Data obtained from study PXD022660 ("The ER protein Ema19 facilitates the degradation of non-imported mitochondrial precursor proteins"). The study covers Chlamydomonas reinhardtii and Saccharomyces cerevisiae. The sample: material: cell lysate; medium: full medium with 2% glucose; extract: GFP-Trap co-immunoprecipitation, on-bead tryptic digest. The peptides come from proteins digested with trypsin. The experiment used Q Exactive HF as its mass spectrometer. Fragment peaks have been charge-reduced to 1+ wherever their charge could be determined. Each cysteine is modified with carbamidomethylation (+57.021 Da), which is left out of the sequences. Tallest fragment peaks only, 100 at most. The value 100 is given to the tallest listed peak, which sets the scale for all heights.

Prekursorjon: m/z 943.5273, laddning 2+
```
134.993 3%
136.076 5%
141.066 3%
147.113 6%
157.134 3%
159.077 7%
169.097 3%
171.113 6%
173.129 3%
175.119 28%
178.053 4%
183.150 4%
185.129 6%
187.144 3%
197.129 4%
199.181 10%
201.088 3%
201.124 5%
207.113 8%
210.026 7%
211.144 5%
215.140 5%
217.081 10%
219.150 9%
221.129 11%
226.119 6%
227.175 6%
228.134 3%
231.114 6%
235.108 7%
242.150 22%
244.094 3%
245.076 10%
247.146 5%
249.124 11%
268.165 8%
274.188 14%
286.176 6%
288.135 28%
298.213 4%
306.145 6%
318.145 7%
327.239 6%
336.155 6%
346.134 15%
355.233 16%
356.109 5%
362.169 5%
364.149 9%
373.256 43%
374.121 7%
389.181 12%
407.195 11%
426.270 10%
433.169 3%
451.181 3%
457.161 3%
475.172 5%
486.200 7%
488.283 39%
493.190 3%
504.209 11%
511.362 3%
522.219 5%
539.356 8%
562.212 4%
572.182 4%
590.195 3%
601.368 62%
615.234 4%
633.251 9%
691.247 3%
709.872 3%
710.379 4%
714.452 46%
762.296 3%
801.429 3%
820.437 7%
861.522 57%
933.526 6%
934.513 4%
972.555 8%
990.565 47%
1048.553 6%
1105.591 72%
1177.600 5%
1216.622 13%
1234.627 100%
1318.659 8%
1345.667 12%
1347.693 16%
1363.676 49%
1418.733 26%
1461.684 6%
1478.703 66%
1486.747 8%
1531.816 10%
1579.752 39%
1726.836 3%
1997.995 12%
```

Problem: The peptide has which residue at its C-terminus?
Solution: Arginine [R].

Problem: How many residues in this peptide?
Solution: Residue count: 18.

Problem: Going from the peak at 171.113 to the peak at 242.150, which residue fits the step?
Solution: Measured gap 71.037 versus residue mass 71.037: a match to alanine (A).

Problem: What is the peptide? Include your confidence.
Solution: GIALIALGEDIGKEMSLR [near certain, 98%]

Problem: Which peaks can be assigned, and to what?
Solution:
- y11, 1234.63
- y1, 175.12
- y13, 1418.73
- b3, 242.15
- y12, 1347.69
- b4, 355.23
- y14, 1531.82
- b6, 539.36
- y7, 820.44
- a4, 327.24
- y8, 933.53
- y9, 1048.55
- b2, 171.11
- y10, 1177.60
- internal-IAL, 298.21
- y13^2 M+1, 710.38
- prec-H2O^2, 934.51
- y13^2, 709.87
- a6, 511.36

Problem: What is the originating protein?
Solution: 26S proteasome regulatory subunit RPN1 (RPN1, P38764, Saccharomyces cerevisiae), residues 742 to 759.

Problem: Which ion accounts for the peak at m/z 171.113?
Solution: The identity of the m/z 171.113 peak is b2: the first 2 residues (GI), charge 1+.

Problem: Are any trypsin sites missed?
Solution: 1 left uncut: after K13.